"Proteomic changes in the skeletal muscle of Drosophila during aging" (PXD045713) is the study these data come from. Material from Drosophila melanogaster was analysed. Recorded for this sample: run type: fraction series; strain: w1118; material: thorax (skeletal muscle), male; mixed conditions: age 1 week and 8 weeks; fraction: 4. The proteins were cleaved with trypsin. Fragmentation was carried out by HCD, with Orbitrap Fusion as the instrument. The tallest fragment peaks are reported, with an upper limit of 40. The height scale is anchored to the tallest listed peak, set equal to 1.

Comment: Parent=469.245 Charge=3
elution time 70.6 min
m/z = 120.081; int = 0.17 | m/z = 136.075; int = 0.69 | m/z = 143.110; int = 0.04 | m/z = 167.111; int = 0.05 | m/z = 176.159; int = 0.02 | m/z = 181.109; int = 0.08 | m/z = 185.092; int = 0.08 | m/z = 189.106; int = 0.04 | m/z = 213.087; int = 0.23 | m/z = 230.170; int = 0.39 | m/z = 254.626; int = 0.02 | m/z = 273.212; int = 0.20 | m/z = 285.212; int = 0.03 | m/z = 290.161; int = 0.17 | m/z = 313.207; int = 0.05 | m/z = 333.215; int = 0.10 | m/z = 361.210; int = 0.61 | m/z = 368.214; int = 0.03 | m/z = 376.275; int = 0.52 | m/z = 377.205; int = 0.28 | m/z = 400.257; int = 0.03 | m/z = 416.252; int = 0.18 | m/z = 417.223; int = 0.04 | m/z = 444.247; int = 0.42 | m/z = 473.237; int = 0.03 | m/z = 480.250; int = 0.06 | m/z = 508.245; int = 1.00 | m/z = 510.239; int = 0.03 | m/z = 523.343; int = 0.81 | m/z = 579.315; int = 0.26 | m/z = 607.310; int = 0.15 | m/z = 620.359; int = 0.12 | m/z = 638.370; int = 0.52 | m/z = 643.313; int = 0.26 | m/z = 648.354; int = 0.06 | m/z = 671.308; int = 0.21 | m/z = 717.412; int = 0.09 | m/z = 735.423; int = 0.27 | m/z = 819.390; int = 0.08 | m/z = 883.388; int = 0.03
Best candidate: (tmt)-MM(ox)YPDFK(tmt) (0.60) or (tmt)-M(ox)MYPDFK(tmt) (0.35)
The site of the modification is ambiguous.
Identified fragments (first sequence): 508.245 is b2, 523.343 is y2, 136.075 is immonium Y, 361.210 is b1, 638.370 is y3, 376.275 is y1, 444.247 is b2-CH4SO, 230.170 is tag ion, 735.423 is y4, 643.313 is a3, 213.087 is internal PD, 671.308 is b3, 120.081 is immonium F, 607.310 is b3-CH4SO, 620.359 is y3-H2O, 333.215 is a1, 717.412 is y4-H2O, 185.092 is internal PD-CO, 819.390 is b5-CH4SO, 480.250 is a2, 883.388 is b5, 368.214 is y4++